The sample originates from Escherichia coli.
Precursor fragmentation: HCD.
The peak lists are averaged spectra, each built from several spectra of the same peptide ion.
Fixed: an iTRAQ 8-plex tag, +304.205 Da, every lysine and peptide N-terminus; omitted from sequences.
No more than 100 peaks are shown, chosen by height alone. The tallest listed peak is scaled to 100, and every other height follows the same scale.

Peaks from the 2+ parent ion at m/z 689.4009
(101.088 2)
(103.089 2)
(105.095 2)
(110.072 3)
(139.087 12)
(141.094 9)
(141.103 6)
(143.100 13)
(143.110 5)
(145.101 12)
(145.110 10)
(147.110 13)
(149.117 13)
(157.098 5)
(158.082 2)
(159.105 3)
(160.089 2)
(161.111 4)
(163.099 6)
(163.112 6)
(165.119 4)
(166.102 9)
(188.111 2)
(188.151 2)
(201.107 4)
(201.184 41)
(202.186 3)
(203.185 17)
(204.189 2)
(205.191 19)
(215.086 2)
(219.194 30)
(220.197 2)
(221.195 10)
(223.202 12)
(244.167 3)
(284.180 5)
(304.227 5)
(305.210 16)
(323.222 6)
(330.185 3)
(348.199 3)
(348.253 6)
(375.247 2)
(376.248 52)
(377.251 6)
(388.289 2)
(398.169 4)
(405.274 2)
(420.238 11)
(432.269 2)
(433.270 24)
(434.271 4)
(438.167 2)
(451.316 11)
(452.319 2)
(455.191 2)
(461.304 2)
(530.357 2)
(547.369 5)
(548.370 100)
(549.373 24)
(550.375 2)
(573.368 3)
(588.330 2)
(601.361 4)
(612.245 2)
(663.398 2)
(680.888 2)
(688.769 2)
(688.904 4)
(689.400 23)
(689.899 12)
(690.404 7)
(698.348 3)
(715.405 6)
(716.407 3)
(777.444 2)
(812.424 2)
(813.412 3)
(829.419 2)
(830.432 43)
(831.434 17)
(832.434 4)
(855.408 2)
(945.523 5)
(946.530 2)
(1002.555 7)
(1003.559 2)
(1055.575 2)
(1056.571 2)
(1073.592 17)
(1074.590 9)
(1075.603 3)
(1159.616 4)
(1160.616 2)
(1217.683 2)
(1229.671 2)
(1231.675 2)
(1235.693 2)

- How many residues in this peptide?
  Number of residues: 8.

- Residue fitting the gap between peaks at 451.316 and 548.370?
  For a gap of 97.054, the match is proline (P), with residue mass 97.053.

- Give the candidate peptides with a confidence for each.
  AGPANDPK, probability 99%

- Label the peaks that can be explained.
  * 305.21 = cleaved tag
* 348.25 = a1
* 376.25 = b1
* 377.25 = b1 13C
* 398.17 = int. PAND
* 405.27 = a2
* 433.27 = b2
* 434.27 = b2 13C
* 451.32 = y1
* 452.32 = y1 13C
* 530.36 = y2-18
* 548.37 = y2
* 549.37 = y2 13C
* 550.38 = y2 13C2
* 573.37 = a4
* 601.36 = b4
* 663.40 = y3
* 680.89 = parent-17(2+)
* 689.40 = parent(2+)
* 689.90 = parent(2+) 13C
* 690.40 = parent(2+) 13C2
* 715.41 = b5
* 716.41 = b5 13C
* 777.44 = y4
* 812.42 = b6-18
* 813.41 = b6-17
* 830.43 = b6
* 831.43 = b6 13C
* 832.43 = b6 13C2
* 945.52 = y6
* 946.53 = y6 13C
* 1002.56 = y7
* 1003.56 = y7 13C

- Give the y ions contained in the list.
  y1, y2, y3, y4, y6 and y7.